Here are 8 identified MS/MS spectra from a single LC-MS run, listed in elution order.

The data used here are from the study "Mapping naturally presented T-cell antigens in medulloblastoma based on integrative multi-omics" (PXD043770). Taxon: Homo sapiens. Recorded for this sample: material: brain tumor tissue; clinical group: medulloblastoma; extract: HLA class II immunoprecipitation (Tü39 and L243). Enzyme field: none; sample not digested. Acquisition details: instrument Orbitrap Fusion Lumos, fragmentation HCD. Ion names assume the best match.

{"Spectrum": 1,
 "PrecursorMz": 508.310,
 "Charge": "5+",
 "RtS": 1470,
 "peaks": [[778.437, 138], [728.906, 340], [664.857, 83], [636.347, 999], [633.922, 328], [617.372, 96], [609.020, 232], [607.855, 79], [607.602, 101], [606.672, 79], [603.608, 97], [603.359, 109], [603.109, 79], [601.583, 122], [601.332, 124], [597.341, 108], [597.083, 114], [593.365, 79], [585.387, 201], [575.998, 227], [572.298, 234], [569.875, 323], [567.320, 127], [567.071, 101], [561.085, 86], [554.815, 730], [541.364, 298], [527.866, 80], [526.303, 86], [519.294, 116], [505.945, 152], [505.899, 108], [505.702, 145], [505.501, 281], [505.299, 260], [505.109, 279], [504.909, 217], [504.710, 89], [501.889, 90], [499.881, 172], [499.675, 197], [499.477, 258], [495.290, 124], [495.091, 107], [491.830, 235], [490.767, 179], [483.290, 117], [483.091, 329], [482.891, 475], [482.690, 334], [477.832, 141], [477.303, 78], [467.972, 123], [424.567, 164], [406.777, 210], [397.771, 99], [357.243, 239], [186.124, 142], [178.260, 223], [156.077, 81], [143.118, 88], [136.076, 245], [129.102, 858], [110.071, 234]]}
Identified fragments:
129.102 → y1-18
136.076 → Y immonium
186.124 → int. GK
357.243 → b6(2+)
397.771 → b7-18(2+)
406.777 → b7(2+)
424.567 → y11(3+)
477.303 → b13(3+)
491.830 → b9(2+)
504.710 → parent-18(5+)
504.909 → parent-17(5+)
505.109 → parent-17(5+) iso1
519.294 → y14(3+)
526.303 → y9(2+)
541.364 → b10(2+)
554.815 → y10(2+)
569.875 → b11(2+)
575.998 → y16(3+)
585.387 → b5
609.020 → y17(3+)
633.922 → b12(2+)
636.347 → y11(2+)
728.906 → y13(2+)
778.437 → y14(2+)
Candidate: AKRTKKVGIVGKYGTRYGASLRK (prob. 90%)
Molecular formula: C113H197N37O29; Intensity explained: 53%; Residues the ladder does not order: A1-K5, G8-I9, T15-K23

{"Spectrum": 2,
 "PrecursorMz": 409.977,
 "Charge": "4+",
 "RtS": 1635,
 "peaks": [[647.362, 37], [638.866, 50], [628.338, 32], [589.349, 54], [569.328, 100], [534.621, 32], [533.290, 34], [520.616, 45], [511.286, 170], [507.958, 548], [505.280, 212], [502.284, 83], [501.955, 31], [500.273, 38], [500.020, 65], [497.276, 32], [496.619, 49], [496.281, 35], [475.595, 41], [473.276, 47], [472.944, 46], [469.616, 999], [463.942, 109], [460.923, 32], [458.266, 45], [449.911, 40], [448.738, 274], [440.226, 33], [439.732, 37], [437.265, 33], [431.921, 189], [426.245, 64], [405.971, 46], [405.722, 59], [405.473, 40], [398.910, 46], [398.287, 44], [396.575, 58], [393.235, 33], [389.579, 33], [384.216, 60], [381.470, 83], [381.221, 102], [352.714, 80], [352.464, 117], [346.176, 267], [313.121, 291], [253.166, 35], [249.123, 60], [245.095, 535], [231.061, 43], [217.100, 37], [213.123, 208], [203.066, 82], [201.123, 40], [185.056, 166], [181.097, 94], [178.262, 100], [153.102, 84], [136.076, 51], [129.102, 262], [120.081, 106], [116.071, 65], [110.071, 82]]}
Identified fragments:
116.071 → y1
203.066 → a2
213.123 → y2
231.061 → b2
352.464 → y11(4+)
352.714 → y11(4+) iso1
381.221 → y12(4+)
381.470 → y12(4+) iso1
384.216 → y6(2+)
398.287 → int. IRK
405.473 → parent-18(4+)
405.722 → parent-17(4+)
405.971 → parent-17(4+) iso1
431.921 → y10(3+)
439.732 → y7-18(2+)
440.226 → y7-17(2+)
448.738 → y7(2+)
469.616 → y11(3+)
475.595 → b11(3+)
505.280 → y8(2+)
507.958 → y12(3+)
569.328 → y9(2+)
628.338 → b5
638.866 → y10-17(2+)
Candidate: DDIRKIERNRQPP (prob. 99%)
Molecular formula: C68H117N25O22; Intensity explained: 50%; Residues the ladder does not order: R8-Q11

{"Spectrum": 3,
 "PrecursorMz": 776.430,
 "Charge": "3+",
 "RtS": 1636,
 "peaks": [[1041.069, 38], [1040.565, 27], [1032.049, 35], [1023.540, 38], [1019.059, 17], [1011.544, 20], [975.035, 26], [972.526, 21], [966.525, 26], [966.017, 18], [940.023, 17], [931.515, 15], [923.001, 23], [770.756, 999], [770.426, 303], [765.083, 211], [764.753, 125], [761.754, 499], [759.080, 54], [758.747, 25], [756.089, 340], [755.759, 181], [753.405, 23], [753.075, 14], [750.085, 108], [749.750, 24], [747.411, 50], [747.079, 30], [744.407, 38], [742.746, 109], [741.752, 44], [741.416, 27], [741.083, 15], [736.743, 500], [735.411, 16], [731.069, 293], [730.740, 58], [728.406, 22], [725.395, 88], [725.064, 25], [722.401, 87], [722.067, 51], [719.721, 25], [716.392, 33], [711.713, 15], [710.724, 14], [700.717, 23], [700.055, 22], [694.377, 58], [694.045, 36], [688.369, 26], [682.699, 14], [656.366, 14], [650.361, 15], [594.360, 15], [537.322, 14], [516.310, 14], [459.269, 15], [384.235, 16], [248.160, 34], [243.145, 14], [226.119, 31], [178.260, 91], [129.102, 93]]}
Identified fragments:
248.160 → y2
384.235 → b3
459.269 → b7(2+)
537.322 → b8(2+)
700.717 → y17(3+)
744.407 → b6-17
770.426 → parent-18(3+)
770.756 → parent-17(3+)
931.515 → b15-17(2+)
940.023 → b15(2+)
972.526 → y16(2+)
975.035 → b16-17(2+)
1032.049 → b17-17(2+)
1040.565 → b17(2+)
1041.069 → b17(2+) iso1
Candidate: VQRLTYRRRLSYNTASNKT (prob. 90%)
Molecular formula: C99H167N35O30; Intensity explained: 31%; Residues the ladder does not order: V1-Q2, L4-R7, R9-A15, S16-N17, K18-T19

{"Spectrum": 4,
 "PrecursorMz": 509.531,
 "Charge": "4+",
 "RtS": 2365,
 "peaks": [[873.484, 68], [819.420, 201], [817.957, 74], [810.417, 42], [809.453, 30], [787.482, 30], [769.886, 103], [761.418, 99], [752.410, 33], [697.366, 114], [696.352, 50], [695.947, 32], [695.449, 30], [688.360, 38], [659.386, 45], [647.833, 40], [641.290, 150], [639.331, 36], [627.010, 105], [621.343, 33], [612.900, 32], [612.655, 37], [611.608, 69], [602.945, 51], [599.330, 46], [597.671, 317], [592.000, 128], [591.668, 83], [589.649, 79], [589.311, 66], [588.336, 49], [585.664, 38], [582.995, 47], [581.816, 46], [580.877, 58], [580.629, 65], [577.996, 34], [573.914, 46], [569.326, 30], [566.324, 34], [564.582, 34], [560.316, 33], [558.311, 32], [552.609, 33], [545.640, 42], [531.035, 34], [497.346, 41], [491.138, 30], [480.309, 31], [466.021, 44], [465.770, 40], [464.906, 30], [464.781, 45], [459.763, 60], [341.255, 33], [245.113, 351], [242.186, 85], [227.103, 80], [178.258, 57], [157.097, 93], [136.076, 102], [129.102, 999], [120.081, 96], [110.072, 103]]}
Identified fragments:
120.081 → F immonium
129.102 → a2
157.097 → b2
227.103 → y2-18
242.186 → a3
245.113 → y2
341.255 → int. VIK
497.346 → b5
581.816 → y10(2+)
589.311 → y15(3+)
589.649 → y15(3+) iso1
597.671 → b16(3+)
627.010 → y16(3+)
639.331 → y11(2+)
696.352 → y12(2+)
769.886 → y13(2+)
810.417 → y14-18(2+)
819.420 → y14(2+)
873.484 → b8
Candidate: GVIKVFNDMKVRKSSTPE (prob. 90%)
Molecular formula: C89H151N25O27S; Intensity explained: 55%; Residues the ladder does not order: G1-V2, M9-T16, P17-E18

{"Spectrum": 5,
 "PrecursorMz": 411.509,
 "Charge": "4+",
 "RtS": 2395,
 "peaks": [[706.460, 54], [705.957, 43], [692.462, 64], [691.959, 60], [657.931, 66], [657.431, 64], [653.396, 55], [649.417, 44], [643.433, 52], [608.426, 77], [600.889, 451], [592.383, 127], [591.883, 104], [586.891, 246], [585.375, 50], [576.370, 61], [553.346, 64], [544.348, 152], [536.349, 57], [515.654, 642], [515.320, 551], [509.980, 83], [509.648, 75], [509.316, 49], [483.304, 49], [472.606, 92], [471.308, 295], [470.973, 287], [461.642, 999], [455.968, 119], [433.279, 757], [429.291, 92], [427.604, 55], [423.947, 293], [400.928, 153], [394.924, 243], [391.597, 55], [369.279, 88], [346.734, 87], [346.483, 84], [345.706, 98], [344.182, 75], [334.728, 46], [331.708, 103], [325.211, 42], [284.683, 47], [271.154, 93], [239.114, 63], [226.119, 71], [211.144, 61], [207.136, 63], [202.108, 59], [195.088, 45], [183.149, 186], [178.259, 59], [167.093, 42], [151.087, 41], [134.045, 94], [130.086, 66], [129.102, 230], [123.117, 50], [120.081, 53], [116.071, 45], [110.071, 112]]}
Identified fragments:
110.071 → H immonium
345.706 → b6(2+)
400.928 → b10(3+)
433.279 → b11(3+)
470.973 → b12(3+)
471.308 → b12(3+) iso1
509.316 → b13(3+)
509.648 → b13(3+) iso1
509.980 → b13(3+) iso2
544.348 → b9(2+)
553.346 → b5
591.883 → b10-18(2+)
592.383 → b10-18(2+) iso1
600.889 → b10(2+)
649.417 → b11(2+)
705.957 → b12(2+)
706.460 → b12(2+) iso1
Candidate: PSRVIHIRKLPIDV (prob. 99%)
Molecular formula: C75H131N23O18; Intensity explained: 33%; Residues the ladder does not order: P1-I5, I7-K9

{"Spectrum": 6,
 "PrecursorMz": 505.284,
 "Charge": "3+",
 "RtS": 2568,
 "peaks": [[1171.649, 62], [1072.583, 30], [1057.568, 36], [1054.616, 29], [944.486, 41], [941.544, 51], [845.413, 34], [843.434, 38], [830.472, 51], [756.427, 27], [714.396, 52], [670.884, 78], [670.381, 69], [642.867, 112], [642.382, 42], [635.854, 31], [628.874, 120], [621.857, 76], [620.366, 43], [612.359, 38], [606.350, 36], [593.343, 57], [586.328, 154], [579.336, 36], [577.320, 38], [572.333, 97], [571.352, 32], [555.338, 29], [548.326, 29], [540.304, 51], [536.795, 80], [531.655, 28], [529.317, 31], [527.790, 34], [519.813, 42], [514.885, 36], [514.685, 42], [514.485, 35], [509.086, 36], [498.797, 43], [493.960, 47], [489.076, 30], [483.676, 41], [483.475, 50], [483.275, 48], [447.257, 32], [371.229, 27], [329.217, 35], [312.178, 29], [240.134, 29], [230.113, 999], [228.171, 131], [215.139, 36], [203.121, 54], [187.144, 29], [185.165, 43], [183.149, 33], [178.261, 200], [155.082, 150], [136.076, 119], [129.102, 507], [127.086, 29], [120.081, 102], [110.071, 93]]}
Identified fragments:
228.171 → b2
230.113 → y3
329.217 → b3
527.790 → b10-18(2+)
536.795 → b10(2+)
577.320 → b11-18(2+)
586.328 → b11(2+)
642.382 → b6
642.867 → b12(2+)
756.427 → b7
941.544 → b9
1072.583 → b10
1171.649 → b11
Candidate: VKTIEANGKMVIPGG (prob. 99%)
Molecular formula: C66H116N18O20S; Intensity explained: 36%; Residues the ladder does not order: V1-K2, I4-A6, G8-K9, P13-G15

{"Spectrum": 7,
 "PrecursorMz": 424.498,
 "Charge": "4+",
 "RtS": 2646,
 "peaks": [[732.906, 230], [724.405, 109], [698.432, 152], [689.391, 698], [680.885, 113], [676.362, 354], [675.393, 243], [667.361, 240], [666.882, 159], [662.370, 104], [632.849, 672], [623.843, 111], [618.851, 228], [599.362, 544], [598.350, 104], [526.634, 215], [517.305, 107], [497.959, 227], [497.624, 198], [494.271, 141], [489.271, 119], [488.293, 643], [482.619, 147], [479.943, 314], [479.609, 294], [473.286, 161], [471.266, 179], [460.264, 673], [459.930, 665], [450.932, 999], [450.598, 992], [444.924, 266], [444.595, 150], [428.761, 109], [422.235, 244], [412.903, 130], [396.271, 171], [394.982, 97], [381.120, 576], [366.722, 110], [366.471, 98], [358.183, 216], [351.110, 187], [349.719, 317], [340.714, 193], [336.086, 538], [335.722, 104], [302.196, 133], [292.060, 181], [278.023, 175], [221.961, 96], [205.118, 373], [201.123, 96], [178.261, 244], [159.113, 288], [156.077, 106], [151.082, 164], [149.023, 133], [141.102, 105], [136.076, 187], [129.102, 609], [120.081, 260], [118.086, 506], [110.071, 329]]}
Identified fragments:
110.071 → H immonium
118.086 → y1
205.118 → y2
340.714 → b6-18(2+)
349.719 → b6(2+)
358.183 → b3
422.235 → b10(3+)
459.930 → b11(3+)
460.264 → b11(3+) iso1
471.266 → b4
494.271 → int. KDHL
497.624 → b12(3+)
497.959 → b12(3+) iso1
526.634 → b13(3+)
599.362 → b5
623.843 → b10-18(2+)
632.849 → b10(2+)
689.391 → b11(2+)
698.432 → b6
Candidate: SNRIKVWKDHLISV (prob. 99%)
Molecular formula: C77H127N23O20; Intensity explained: 38%; Residues the ladder does not order: S1-R3, W7-H10

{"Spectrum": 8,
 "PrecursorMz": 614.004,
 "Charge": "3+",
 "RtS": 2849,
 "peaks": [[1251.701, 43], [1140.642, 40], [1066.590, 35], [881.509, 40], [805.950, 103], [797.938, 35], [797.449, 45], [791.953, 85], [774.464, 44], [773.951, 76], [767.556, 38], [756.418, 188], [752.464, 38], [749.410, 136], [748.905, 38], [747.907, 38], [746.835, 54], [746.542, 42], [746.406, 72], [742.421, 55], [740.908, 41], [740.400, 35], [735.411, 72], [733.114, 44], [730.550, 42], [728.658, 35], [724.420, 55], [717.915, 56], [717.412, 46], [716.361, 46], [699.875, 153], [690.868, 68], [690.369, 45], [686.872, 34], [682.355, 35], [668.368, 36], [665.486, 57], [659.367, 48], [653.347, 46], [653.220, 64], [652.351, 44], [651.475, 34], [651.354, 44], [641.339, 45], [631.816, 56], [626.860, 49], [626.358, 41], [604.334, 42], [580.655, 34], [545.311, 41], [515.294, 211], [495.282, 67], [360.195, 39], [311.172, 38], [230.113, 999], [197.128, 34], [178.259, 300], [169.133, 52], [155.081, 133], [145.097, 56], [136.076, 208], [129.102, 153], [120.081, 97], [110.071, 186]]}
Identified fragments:
169.133 → a2
197.128 → b2
230.113 → y3
311.172 → b4
360.195 → int. M[Oxidation]VI
626.358 → b13(2+)
626.860 → b13(2+) iso1
690.868 → b14-18(2+)
699.875 → b14(2+)
740.400 → b15-18(2+)
740.908 → b15-18(2+) iso1
749.410 → b15(2+)
752.464 → b8
756.418 → y15-18(2+)
805.950 → b16(2+)
881.509 → b9
1066.590 → b11
1251.701 → b13
Candidate: VPGGVKTIEANGKM[Oxidation]VIPGG (prob. 99%)
Molecular formula: C80H138N22O25S; Intensity explained: 40%; Residues the ladder does not order: V1-P2, V5-I8, A10-N11, G12-K13, P17-G19